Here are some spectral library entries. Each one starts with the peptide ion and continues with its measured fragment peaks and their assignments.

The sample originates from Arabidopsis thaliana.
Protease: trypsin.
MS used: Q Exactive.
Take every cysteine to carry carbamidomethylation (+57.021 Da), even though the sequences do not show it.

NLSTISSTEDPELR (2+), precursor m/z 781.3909
(349.159 117)
(398.206 104) b4-H2O
(406.835 93)
(514.303 622) y4
(859.401 147) y7
(946.457 180) y8
(1033.487 999) y9
(1146.581 217) y10
(1247.604 328) y11
(1334.662 290) y12
Conf.: confident